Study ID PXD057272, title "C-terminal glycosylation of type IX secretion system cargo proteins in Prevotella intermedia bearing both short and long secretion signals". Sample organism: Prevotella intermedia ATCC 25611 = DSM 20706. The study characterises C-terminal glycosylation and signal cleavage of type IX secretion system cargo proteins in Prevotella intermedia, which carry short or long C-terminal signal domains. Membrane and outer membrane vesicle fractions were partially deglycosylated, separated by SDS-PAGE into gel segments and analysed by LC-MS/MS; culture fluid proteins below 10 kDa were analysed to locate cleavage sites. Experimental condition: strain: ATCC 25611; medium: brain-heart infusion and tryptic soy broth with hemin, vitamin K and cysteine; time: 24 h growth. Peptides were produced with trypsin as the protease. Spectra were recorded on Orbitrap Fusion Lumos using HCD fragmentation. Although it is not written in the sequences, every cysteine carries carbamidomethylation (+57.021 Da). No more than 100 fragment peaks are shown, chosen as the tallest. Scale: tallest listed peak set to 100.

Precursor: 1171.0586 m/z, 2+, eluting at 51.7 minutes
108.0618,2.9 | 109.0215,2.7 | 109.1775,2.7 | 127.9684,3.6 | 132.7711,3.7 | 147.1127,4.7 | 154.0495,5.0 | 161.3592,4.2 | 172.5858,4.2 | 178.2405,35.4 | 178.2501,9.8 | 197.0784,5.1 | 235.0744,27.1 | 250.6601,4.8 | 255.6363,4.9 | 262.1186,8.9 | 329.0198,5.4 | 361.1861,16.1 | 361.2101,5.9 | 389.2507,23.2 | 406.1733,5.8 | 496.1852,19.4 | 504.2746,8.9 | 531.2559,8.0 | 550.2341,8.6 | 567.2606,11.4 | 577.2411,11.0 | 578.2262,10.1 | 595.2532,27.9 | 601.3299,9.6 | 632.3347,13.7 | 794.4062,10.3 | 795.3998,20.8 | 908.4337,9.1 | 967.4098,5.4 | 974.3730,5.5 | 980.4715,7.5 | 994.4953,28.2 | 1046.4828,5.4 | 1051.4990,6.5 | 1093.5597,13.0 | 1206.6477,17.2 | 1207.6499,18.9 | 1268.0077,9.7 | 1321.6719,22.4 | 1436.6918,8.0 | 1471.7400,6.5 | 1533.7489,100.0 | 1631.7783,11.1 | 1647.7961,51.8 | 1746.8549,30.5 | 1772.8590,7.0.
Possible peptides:
* SM[Oxidation]FNVVNPDDIVAQYGADTLR: high
Formula: C101H157N27O35S
Theoretical neutral mass: 2340.1056 Da
Error: -1.3 ppm
Share of listed intensity explained: 70%
Bonds covered: 14 of 20
Protein: Leucine--tRNA ligase (leuS, A0A2M8MBA4)
Order not shown by the fragments: S1-M2, F3-N4, A13-Q14, G16-A17, T19-R21
Fragment ions:
- y3, 389.2507
- y4, 504.2746
- y6, 632.3347
- y7, 795.3998
- y9, 994.4953
- y10, 1093.5597
- y11, 1206.6477
- y12, 1321.6719
- y13, 1436.6918
- y14, 1533.7489
- y15, 1647.7961
- y16, 1746.8549
- b2, 235.0744
- b4, 496.1852
- b5, 595.2532
- b5-CH4SO, 531.2559
- b5-H2O, 577.2411
- b5-NH3, 578.2262
- a5, 567.2606
- internal FN, 262.1186
- internal FNV, 361.1861
- y11 13C, 1207.6499